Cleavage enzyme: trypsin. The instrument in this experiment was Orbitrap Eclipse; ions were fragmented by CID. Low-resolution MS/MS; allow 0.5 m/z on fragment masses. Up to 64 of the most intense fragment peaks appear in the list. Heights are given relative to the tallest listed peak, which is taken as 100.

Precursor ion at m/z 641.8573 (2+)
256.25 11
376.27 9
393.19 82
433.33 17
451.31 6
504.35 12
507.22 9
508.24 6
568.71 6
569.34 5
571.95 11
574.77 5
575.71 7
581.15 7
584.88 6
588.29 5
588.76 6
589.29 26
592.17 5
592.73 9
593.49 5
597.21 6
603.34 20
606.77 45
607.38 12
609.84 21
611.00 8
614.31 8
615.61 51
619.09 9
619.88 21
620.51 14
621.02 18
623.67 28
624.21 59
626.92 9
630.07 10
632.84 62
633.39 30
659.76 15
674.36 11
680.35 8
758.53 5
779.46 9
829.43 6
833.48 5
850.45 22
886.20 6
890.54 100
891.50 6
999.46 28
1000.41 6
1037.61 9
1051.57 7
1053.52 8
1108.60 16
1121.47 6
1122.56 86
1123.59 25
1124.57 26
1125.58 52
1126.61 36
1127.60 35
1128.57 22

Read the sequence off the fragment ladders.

From precursor m/z 641.8573 and charge 2+, the neutral mass comes to 1281.700 Da.

y series, read from the C-terminus, beginning at water plus a proton (19.018):
y? 393.19: +374.17 = a gap (residues unknown)
y? 680.35: +287.16 = a gap (could be M + R, or T + W, in either order)
y? 779.46: +99.11 = V
y? 850.45: +70.99 = A
MH+ minus the last y ion: 432.26 = Q with the terminal +304.21

b series, read from the N-terminus, starting from a proton (1.007):
b1 433.33: +432.32 = Q with the terminal +304.21
b2 504.35: +71.02 = A
b3 603.34: +98.99 = V
b4 674.36: +71.02 = A
b6 890.54: +216.18 = a gap (could be D + T, or E + S, in either order)
b7 1037.61: +147.07 = F
b8 1108.60: +70.99 = A
Interval from the last b ion to the full peptide (MH+ less H2O): 156.10 = R

Reading, N- to C-terminus: (tmtpro)-QAVA[216.18 Da]FAR (unresolved stretches are given as masses).

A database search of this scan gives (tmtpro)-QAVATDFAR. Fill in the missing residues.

216.18: TD, 216.075 by calculation
The peptide's calculated mass is 1281.700 Da.

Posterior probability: 0.99
Identified fragments: 376.27: y3-NH3, 393.19: y3, 433.33: b1, 504.35: b2, 603.34: b3, 632.84: precursor-H2O^2, 674.36: b4, 680.35: y6, 758.53: b5-NH3, 779.46: y7, 833.48: y8-NH3, 850.45: y8, 890.54: b6, 891.50: b6 M+1, 1037.61: b7, 1108.60: b8